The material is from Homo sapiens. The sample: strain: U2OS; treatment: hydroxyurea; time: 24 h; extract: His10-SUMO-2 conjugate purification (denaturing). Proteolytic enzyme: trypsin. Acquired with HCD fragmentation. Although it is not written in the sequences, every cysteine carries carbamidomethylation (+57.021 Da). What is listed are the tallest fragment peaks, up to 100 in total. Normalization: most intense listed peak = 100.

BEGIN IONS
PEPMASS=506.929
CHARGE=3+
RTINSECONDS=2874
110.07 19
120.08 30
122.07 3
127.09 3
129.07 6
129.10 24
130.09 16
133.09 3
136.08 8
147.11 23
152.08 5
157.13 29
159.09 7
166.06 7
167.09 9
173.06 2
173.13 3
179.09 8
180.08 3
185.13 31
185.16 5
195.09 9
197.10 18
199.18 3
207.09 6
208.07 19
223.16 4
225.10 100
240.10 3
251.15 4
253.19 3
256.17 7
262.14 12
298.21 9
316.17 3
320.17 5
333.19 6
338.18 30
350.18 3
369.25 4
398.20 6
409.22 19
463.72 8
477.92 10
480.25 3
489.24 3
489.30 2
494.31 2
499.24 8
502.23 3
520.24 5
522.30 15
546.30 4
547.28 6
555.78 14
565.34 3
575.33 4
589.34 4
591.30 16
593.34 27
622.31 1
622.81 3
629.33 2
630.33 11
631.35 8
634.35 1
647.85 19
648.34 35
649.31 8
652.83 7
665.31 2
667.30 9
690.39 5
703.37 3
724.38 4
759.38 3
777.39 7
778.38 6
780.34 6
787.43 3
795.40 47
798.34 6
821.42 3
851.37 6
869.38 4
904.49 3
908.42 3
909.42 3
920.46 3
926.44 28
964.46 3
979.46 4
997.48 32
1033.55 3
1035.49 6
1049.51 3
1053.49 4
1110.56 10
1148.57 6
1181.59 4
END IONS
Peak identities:
- y1, 147.11
- y2, 262.14
- y4, 547.28
- y5, 648.34
- y6, 795.40
- y6++, 398.20
- y7, 926.44
- y7++, 463.72
- y8, 997.48
- y8++, 499.24
- y9, 1110.56
- y9++, 555.78
- y10, 1181.59
- y10++, 591.30
- y11++, 647.85
- y12+++, 477.92
- b2, 225.10
- b3, 338.18
- b4, 409.22
- b5, 522.30
- b6, 593.34
- b7, 724.38
- b11++, 629.33
- y1-H2O, 129.10
- y1-NH3, 130.09
- y6-H2O, 777.39
- y7-NH3, 909.42
- b2-H2O, 207.09
- b3-H2O, 320.17
- b6-H2O, 575.33
- a2, 197.10
- a5, 494.31
- a6, 565.34
- internal LA-CO, 157.13
- internal LA, 185.13
- internal HL-CO, 223.16
- internal HL, 251.15
- internal ALA, 256.17
- internal LAL, 298.21
- internal LAM, 316.17
- internal LALA, 369.25
- internal TRED, 502.23
- immonium H, 110.07
- immonium F, 120.08
Call: SHLALAMFTREDK, 0.99
Modifications: none; Formula: C66H107N19O20S; Theoretical neutral mass: 1517.7660 Da; Bonds covered: 11 of 12; Organism: Homo sapiens; Residues whose order the peaks leave open: R10-E11